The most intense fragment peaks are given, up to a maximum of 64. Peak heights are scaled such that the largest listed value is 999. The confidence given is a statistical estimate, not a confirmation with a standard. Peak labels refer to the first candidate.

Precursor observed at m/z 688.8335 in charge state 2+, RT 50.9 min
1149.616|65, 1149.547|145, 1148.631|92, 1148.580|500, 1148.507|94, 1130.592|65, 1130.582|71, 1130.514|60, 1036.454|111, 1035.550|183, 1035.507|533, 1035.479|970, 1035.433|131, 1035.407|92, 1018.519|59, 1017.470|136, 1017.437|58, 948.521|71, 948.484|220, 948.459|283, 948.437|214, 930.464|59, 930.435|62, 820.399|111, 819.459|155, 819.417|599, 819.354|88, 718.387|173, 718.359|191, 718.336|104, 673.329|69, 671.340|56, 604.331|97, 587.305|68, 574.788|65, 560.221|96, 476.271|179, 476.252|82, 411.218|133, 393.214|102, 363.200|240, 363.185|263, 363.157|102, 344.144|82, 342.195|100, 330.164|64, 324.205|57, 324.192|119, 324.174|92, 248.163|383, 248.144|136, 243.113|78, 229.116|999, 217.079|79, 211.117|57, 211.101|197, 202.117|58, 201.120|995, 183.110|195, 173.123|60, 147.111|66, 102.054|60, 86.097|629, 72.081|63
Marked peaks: imm(V) at 72.081, imm(L/I) at 86.097, a1 at 102.054, y1 at 147.111, a2 at 201.120, b2-H2O at 211.101, int. SE at 217.079, b2 at 229.116, y2 at 248.163, b3-H2O at 324.192, int. LSE at 330.164, b3 at 342.195, y3 at 363.185, b4-H2O at 411.218, y4 at 476.271, y10++ at 574.788, y5-NH3 at 587.305, y5 at 604.331, y6 at 718.387, y7 at 819.417, y8-H2O at 930.464, y8 at 948.459, y9-H2O at 1017.470, y9 at 1035.507, y10-H2O at 1130.582, y10 at 1148.580
Rank 1: EVLSETNQIDTK 0.99
Mods: none; Elemental formula: C57H97N15O24; Explained intensity: 59%; Backbone bonds with an ion: 10 of 11; From protein: Dehydratase, medium subunit (Lreu_1746, A5VMB1); Position in protein: 15-26; Organism: Limosilactobacillus reuteri; Measured neutral mass: 1375.652 Da; Order not shown by the fragments: E1-V2

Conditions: The study characterizes membrane vesicles shed by Lactobacillus species and compares the protein content of purified vesicles with that of the producing cell pellets. Vesicles and pellets were harvested at 60 h from anaerobic MRS cultures in biological triplicate and analysed by shotgun proteomics. The sample: organism: Lactobacillus reuteri; strain: ATCC 23272; material: cell pellet; time: 60 h growth; medium: MRS broth, anaerobic. Peptides were produced with trypsin as the protease. Instrument used: TripleTOF 5600.